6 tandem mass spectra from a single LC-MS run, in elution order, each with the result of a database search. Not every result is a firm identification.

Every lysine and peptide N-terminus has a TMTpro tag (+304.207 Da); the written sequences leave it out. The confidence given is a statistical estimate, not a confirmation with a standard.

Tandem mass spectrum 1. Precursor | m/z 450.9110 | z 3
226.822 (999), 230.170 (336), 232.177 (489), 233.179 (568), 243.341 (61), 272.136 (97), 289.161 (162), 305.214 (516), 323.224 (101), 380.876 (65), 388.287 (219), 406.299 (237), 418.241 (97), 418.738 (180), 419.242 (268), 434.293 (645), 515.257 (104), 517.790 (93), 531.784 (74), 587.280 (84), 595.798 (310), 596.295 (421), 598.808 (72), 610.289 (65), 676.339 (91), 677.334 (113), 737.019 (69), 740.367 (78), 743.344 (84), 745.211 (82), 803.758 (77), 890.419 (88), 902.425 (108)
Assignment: RFGGNPENR (80%); anything else (20%)
Explained peaks:
289.16: y2
515.26: y4
743.34: y7
890.42: y8
418.74: b5^2
531.78: b7^2
272.14: y2-NH3
305.21: whole tag

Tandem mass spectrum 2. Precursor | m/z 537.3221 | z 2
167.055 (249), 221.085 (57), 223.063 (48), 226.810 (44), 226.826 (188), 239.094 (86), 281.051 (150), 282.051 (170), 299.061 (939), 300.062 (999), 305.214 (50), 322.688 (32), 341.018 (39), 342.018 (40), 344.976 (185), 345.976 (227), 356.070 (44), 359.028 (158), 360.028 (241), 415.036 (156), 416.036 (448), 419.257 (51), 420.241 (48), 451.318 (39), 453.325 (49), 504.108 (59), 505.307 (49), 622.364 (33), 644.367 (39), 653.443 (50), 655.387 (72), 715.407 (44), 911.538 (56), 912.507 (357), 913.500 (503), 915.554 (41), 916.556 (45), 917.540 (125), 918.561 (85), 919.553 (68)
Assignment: NPQALAR (40%); anything else (60%)
Explained peaks:
655.39: y6
419.26: b1
644.37: b3
715.41: b4
305.21: whole tag

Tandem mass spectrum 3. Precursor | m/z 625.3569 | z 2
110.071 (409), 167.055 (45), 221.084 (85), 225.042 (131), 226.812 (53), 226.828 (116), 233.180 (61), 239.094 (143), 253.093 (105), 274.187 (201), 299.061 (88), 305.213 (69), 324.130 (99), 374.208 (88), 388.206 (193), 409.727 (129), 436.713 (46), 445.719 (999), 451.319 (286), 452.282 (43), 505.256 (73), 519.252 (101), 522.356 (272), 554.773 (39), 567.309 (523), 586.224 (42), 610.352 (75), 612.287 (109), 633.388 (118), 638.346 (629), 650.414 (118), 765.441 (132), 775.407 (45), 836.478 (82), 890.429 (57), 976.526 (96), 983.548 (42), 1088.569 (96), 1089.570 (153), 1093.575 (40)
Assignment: none found
Part of the spectrum fits: FDAHDFADQAK, charge 3, m/z 625.00; its peaks: y1 451.32, y2 522.36, b2 567.31, b3 638.35, y3 650.41, y4 765.44, b4 775.41, y5 836.48, b5 890.43, y6 983.55

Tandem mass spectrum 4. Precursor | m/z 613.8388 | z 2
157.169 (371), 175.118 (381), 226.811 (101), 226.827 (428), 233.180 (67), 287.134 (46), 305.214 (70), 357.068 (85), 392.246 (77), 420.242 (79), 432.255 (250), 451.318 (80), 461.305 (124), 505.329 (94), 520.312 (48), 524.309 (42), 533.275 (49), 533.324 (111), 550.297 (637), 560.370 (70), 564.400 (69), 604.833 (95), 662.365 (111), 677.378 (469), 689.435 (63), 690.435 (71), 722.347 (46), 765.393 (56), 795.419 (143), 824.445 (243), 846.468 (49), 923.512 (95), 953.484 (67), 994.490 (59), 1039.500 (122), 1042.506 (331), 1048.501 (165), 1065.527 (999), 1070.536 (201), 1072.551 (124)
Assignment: SIGDFVER (90%)
Molecular formula: C48[13C]7H88N12[15N]2O17; Precursor error: +0.2 ppm; Cleavages seen: 6 of 7; Order taken from the database: G3-D4
Explained peaks:
175.12: y1
550.30: y4
722.35: y6
392.25: b1
505.33: b2
677.38: b4
824.45: b5
923.51: b6
287.13: y2-NH3
533.28: y4-NH3
604.83: parent-H2O^2
305.21: whole tag

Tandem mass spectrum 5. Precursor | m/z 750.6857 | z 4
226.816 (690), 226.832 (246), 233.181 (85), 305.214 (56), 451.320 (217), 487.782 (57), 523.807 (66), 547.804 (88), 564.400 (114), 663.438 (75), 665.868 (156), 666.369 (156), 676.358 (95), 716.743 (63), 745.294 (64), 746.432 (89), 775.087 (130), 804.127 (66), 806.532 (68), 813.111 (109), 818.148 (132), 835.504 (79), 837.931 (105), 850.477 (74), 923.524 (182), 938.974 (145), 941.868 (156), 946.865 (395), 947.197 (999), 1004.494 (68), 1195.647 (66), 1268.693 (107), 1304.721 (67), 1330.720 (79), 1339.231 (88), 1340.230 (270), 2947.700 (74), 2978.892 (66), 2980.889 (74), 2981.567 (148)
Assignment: GGELRVEVADTNESKELLK (90%)
Molecular formula: C112[13C]21H226N28[15N]6O42; Precursor error: +0.5 ppm; Cleavages seen: 7 of 18; Order taken from the database: G1-E3, L4-D10, T11-E13, S14-K15
Explained peaks:
451.32: y1
564.40: y2
806.53: y4
663.44: y6^2
835.50: y9^2
818.15: y16^3
1330.72: b10
665.87: b10^2
837.93: b13^2
775.09: b16^3
850.48: b18^3
746.43: parent-NH3^4
305.21: whole tag
666.37: b10^2 13C

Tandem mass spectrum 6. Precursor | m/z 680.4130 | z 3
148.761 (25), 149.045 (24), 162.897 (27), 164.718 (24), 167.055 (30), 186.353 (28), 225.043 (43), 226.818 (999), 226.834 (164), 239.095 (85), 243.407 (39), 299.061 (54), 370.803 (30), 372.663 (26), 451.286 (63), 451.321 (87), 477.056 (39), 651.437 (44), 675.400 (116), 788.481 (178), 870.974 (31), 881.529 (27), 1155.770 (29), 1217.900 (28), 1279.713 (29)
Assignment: ALDAIIASVTESLK (90%)
Molecular formula: C79[13C]14H161N17[15N]4O28; Precursor error: +0.0 ppm; Cleavages seen: 5 of 13; Order taken from the database: A1-A4, I6-V9, T10-E11, S12-L13
Explained peaks:
451.32: y1
651.44: y3
881.53: y5
675.40: b4
788.48: b5

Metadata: The peptides come from proteins digested with trypsin. These spectra were measured on Orbitrap Fusion Lumos.